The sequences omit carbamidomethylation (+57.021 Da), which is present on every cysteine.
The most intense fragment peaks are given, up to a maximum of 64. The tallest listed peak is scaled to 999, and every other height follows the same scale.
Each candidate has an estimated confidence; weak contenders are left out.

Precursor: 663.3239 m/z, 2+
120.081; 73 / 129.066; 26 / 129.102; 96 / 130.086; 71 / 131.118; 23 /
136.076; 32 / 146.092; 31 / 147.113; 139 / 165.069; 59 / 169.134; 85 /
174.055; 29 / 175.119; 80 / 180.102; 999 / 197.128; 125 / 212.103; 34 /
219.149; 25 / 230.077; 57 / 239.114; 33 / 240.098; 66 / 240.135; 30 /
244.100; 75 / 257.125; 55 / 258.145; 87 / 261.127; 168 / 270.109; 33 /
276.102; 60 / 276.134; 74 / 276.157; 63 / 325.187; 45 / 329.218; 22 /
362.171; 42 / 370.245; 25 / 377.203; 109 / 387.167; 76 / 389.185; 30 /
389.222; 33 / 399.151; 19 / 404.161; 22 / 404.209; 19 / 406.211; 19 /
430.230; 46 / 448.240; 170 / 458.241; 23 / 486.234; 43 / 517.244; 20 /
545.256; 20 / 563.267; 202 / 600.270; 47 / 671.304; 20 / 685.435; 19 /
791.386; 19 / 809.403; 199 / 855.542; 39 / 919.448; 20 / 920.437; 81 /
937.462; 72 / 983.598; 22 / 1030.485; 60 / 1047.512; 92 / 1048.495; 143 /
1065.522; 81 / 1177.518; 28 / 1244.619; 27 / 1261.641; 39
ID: LM(ox)QQFVDATEK
How sure: 99%
Molecular formula: C57H92N14O20S; Error: -0.0 ppm; Backbone bonds with an ion: 8 of 10; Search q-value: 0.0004; Precursor neutral mass: 1324.633 Da; Stretches of unproven order: L1-M2, F5-V6
Fragment assignments: immonium F = 120.081, y1-H2O = 129.102, y1-NH3 = 130.086, y1 = 147.113, b2-CH4SO = 197.128, int QQ = 257.125, y2-H2O = 258.145, b2 = 261.127, int M(ox)Q = 276.102, int QF = 276.134, y2 = 276.157, b3-CH4SO = 325.187, int FVD = 362.171, y3 = 377.203, b3 = 389.185, int M(ox)QQ = 404.161, y4-H2O = 430.230, y4 = 448.240, b4 = 517.244, y5-H2O = 545.256, y5 = 563.267, y7-H2O = 791.386, y7 = 809.403, y8-H2O = 919.448, y8-NH3 = 920.437, y8 = 937.462, y9-H2O = 1047.512, y9-NH3 = 1048.495, y9 = 1065.522

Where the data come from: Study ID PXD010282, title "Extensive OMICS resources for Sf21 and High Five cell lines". The study's record names Spodoptera frugiperda and Trichoplusia ni. Sample details: strain: Sf21; material: cells; extract: tryptic peptides, high pH reversed-phase prefractionated; method: MaxQuant Andromeda peak list, HCD FTMS. Digestion enzyme: trypsin. Charge deconvolution was applied to those fragments whose charge was readable.